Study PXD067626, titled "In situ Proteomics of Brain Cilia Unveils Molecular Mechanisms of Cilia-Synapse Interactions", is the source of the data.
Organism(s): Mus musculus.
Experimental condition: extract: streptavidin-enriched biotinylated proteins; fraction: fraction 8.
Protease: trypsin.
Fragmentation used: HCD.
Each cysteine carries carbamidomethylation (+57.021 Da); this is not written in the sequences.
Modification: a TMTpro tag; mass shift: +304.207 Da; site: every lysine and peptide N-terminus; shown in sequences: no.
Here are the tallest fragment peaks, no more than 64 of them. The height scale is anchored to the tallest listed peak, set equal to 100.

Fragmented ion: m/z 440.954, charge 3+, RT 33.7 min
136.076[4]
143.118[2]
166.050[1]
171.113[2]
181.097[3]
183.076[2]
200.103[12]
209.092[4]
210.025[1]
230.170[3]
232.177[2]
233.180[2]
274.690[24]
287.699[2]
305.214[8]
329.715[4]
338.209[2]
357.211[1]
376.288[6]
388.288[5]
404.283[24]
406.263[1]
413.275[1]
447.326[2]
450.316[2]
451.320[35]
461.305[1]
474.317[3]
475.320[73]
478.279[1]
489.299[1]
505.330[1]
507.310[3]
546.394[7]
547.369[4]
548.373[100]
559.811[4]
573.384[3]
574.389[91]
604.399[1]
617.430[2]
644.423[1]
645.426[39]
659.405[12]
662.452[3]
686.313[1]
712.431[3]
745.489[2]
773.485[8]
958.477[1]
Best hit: VAVAQPK (99%)
Molecular formula: C48[13C]14H107N11[15N]4O15; Calculated mass: 1319.8422 Da; Intensity explained: 86%; Bonds covered: 6 of 6; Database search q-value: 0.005; Taxon: Mus musculus; Observed mass: 1319.840 Da; Specificity: one end was not made by the enzyme
Identified fragments:
- 548.373: y(2)
- 574.389: b(3)
- 475.320: b(2)
- 645.426: b(4)
- 451.320: y(1)
- 404.283: b(1)
- 274.690: y(2)^2
- 659.405: y(3)-NH3
- 200.103: int(AQ)
- 773.485: b(5)
- 305.214: tag ion
- 546.394: a(3)
- 376.288: a(1)
- 447.326: a(2)
- 617.430: a(4)
- 171.113: int(AV)
- 745.489: a(5)
- 143.118: int(AV-CO)